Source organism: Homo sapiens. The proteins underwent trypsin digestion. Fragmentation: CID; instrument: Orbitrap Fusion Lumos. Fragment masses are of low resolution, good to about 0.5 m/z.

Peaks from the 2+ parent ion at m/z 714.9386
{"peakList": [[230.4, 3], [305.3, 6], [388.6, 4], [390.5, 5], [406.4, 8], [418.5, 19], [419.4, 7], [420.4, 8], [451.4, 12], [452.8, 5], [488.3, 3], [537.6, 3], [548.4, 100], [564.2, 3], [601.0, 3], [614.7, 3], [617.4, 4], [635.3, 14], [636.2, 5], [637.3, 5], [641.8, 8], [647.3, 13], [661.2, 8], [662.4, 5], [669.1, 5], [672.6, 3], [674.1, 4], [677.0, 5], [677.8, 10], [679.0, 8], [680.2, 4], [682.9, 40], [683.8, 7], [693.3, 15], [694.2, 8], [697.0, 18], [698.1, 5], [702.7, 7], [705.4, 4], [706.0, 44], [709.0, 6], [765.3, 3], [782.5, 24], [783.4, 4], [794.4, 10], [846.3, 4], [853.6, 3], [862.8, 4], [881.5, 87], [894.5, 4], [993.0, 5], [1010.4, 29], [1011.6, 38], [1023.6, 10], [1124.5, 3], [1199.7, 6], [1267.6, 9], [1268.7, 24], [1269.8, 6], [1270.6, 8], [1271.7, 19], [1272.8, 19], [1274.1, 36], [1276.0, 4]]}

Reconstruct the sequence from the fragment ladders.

Precursor record: m/z 714.9386 | charge 2+ | neutral mass 1427.863 Da.

y ions: C-terminus first, starting mass water plus a proton (19.018):
y1 451.4: +432.4 = K(+304.21)
y2 548.4: +97.0 = P
y3 647.3: +98.9 = V
y4 794.4: +147.1 = F
y6 1023.6: +229.2 = a gap that fits D + N, or Q + T (order open)
Taking the last y ion from MH+ leaves 405.3 = T with the terminal +304.21

b series | from N-terminus | start H+ (1.007):
b1 406.4: +405.4 = T with the terminal +304.21
b3 635.3: +228.9 = a gap that fits D + N, or Q + T (order open)
b4 782.5: +147.2 = F
b5 881.5: +99.0 = V
MH+ minus water minus the last b ion: 529.4 = a gap that fits K(+304.21) + P (order open)

From these steps alone: [+304.2071]-T[228.9 Da]FVPK[+304.2071].

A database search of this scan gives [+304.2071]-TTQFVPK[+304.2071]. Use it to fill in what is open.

228.9 = TQ (calculated 229.106)
The peptide's calculated mass is 1427.863 Da.

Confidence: 0.95
Interpreted peaks: 548.4 is y2 | 881.5 is b5 | 706.0 is p-H2O²⁺ | 782.5 is b4 | 635.3 is b3 | 647.3 is y3 | 451.4 is y1 | 1023.6 is y6 | 794.4 is y4 | 406.4 is b1 | 636.2 is b3+i | 783.4 is b4+i | 617.4 is b3-H2O | 853.6 is a5